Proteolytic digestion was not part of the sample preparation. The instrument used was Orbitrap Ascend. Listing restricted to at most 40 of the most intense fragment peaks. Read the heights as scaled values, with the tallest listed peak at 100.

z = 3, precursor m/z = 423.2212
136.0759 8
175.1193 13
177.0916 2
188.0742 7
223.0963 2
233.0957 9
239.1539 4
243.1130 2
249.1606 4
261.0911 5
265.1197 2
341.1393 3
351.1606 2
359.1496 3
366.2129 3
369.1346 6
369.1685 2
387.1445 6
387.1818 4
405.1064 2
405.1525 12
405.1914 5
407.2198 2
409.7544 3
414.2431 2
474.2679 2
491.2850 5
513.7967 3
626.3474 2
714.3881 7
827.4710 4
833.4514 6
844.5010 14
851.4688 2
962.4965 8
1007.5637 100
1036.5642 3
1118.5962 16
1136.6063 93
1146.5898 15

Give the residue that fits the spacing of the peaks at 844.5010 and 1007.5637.
The residue matching the gap of 163.0627 is tyrosine (Y), residue mass 163.0633.

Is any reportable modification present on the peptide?
No modifications to list.

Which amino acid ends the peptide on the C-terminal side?
Arginine, written R.

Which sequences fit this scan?
MEYLTRAIDR
ID confidence: near certain

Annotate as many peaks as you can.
[(136.08, "imm. Y"), (175.12, "y1"), (233.10, "a2"), (261.09, "b2"), (366.21, "y6++"), (414.24, "y7-NH3++"), (474.27, "y4"), (714.39, "y6-NH3"), (827.47, "y7-NH3"), (844.50, "y7"), (1007.56, "y8"), (1118.60, "y9-H2O"), (1136.61, "y9")]

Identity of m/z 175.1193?
For m/z 175.1193, the assignment is y1: the last residue (R), charge 1+.

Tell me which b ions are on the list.
b2.

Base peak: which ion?
m/z 1007.5637, ion y8, the last 8 residues (YLTRAIDR), charge 1+.

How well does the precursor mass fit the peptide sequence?
The calculated m/z equals 423.2203; accordingly, the error equals +2.1 ppm.